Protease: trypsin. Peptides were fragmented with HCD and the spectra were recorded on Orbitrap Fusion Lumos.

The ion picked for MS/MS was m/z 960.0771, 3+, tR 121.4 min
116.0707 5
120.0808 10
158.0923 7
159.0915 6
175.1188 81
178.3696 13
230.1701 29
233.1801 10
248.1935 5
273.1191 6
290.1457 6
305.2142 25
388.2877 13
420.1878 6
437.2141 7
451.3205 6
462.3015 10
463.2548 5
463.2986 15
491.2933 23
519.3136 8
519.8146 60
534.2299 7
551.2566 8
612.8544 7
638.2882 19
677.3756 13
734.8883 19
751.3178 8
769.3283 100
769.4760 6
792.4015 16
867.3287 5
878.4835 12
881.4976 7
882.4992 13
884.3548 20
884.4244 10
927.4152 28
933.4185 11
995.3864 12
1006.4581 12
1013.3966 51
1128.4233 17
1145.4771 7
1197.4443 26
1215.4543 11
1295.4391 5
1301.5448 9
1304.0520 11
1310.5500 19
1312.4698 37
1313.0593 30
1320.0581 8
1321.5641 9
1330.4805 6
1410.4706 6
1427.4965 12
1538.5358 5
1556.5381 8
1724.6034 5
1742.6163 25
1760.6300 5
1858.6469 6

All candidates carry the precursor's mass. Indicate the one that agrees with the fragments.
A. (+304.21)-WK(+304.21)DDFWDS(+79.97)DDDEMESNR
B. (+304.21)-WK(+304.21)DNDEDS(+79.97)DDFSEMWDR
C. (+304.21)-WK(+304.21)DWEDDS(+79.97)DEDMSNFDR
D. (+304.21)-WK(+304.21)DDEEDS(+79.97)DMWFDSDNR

Option C: (+304.21)-WK(+304.21)DWEDDS(+79.97)DEDMSNFDR. Matched b and y ion counts: 5 for A, 5 for B, 17 for C and 4 for D.

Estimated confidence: 99%
What each peak is:
y6 769.3283
y1 175.1188
b3^2 519.8146
y8 1013.3966
y11-H3PO4 1312.4698
p-H3PO4^3 927.4152
y10-H3PO4 1197.4443
whole tag 305.2142
y14-H3PO4 1742.6163
b1 491.2933
y7 884.3548
b6^2 734.8883
y5 638.2882
y9 1128.4233
b7^2 792.4015
a1 463.2986
b5^2 677.3756
b11-H3PO4^2 1006.4581
y8-H2O 995.3864
y12-H3PO4 1427.4965
b9^2 933.4185
F immonium 120.0808
b2^2 462.3015
b9-H3PO4^2 884.4244
y4 551.2566
y6-H2O 751.3178
y13-H3PO4 1556.5381
y3 437.2141
y4-NH3 534.2299
b4^2 612.8544
y1-NH3 158.0923
y16-H3PO4^2 1145.4771
y2 290.1457
y3-NH3 420.1878
W immonium 159.0915
y2-NH3 273.1191
y7-NH3 867.3287